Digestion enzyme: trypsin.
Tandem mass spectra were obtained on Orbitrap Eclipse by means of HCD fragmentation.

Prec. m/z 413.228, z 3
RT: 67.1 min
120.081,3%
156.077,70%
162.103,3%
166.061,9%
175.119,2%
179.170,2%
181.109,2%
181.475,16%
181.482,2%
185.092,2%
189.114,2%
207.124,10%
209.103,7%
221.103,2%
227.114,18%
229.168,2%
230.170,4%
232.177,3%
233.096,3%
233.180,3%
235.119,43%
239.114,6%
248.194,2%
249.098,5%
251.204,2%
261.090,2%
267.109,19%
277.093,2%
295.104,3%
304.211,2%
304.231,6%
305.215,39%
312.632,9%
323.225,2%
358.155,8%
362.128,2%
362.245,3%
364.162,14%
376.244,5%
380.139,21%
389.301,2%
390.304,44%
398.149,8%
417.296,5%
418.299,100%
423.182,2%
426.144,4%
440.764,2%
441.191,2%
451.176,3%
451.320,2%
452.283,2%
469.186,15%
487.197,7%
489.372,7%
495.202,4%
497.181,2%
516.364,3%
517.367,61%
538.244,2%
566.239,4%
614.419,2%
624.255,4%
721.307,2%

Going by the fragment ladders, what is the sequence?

The neutral mass calculated from the precursor m/z 413.228 and charge 3+ is 1236.662 Da.

Series: y; read from: C-terminus; start: water plus a proton (19.018):
y1 156.077: +137.059 = H
y2 227.114: +71.037 = A
y3 358.155: +131.041 = M
y4 487.197: +129.042 = tentatively E
y5 624.255: +137.058 = H
y6 721.307: +97.052 = P
From: last y ion; to: whole peptide (MH+); difference: 516.36 = a gap that fits L/I + V, after taking off the terminal +304.21 (order open)

b series (read from the N-terminus; start 1.007, a proton):
b1 418.299: +417.292 = L/I with the terminal +304.21
b2 517.367: +99.068 = V
b3 614.419: +97.052 = P

Reading, N- to C-terminus: [TMTpro]-LVPH<129.042>MAH (unresolved stretches are given as masses). I and L are not distinguished.

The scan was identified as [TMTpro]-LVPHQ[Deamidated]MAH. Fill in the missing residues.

Gap 129.042 -> Q[Deamidated] (129.043)
Whole peptide: calculated 1236.661 Da, measured 1236.662.

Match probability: 0.99
Identified fragments:
156.077 → y1
207.124 → internal-PH-CO
209.103 → y2-H2O
227.114 → y2
233.096 → internal-Q[Deamidated]M-CO
235.119 → internal-PH
239.114 → internal-HQ[Deamidated]-CO
261.090 → internal-Q[Deamidated]M
267.109 → internal-HQ[Deamidated]
305.215 → tag ion
312.632 → y5++
358.155 → y3
364.162 → internal-PHQ[Deamidated]
376.244 → b4++
390.304 → a1
398.149 → internal-HQ[Deamidated]M
418.299 → b1
440.764 → b5++
469.186 → y4-H2O
487.197 → y4
489.372 → a2
495.202 → internal-PHQ[Deamidated]M
517.367 → b2
566.239 → internal-PHQ[Deamidated]MA
614.419 → b3
624.255 → y5
721.307 → y6